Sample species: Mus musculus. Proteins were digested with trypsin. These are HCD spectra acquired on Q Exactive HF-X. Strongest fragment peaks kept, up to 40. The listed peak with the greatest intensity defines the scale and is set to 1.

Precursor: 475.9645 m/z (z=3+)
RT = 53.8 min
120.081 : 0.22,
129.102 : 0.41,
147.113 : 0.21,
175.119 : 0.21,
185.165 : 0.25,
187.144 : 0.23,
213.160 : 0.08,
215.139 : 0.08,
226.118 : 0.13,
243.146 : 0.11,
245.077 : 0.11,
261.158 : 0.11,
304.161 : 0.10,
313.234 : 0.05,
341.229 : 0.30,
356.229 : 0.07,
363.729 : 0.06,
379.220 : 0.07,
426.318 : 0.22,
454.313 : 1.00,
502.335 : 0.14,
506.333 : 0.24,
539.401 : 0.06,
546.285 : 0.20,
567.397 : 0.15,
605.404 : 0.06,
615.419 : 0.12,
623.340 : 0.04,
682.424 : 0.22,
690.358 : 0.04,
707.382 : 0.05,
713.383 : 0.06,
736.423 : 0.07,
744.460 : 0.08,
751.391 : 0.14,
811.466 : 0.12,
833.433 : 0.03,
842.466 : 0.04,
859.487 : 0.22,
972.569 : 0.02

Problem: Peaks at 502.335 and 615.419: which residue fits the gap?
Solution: Spacing 113.084 -> leucine or isoleucine (L/I), residue mass 113.084.

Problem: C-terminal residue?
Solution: It is lysine (K).

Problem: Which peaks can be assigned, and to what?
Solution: 147.11: y1 +K, 502.34: y4 +NKL, 615.42: y5 +L, 744.46: y6 +E, 859.49: y7 +D, 972.57: y8 +I, 341.23: b3 +RAL, 454.31: b4 +L, 567.40: b5 +I, 682.42: b6 +D, 811.47: b7 +E, 129.10: y1-H2O, 363.73: y6-H2O(2+), 842.47: y7-NH3, 313.23: a3, 426.32: a4, 539.40: a5, 243.15: NK internal, 245.08: DE internal, 356.23: LNK internal

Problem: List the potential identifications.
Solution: RALLIDELNKLK, probability 99%

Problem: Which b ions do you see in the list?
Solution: b3, b4, b5, b6 and b7.